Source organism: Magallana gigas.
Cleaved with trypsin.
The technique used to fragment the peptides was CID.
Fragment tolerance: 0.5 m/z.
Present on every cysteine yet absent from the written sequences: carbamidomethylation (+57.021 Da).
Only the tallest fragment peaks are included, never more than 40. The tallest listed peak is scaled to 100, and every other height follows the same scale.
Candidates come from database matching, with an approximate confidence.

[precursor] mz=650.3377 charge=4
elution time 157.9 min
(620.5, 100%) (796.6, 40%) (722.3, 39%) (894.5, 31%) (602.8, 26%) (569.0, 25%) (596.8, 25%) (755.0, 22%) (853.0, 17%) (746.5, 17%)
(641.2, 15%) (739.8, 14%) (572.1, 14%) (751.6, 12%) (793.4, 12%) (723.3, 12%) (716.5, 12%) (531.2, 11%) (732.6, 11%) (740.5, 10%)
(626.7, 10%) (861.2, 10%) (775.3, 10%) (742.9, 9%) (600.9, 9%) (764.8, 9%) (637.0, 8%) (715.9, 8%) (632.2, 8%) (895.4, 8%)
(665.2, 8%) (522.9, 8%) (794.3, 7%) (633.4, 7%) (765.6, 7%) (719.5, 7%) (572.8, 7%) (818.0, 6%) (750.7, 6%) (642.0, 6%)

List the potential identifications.
1. HTHLQSVLQVGYDLITAGNFGAEK (prob. 0.99)

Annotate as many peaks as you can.
b9^2+ (522.9); b11^2+ (600.9); y6 (665.2); y14-H2O^2+ (719.5); y7 (722.3); y7 isotope (723.3); b13^2+ (739.8); y8 (793.4); y8 isotope (794.3); b14^2+ (796.6); b15^2+ (853.0); y9 (894.5); y9 isotope (895.4)

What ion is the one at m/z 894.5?
The m/z 894.5 peak is y9, meaning the last 9 residues (TAGNFGAEK), charge 1+.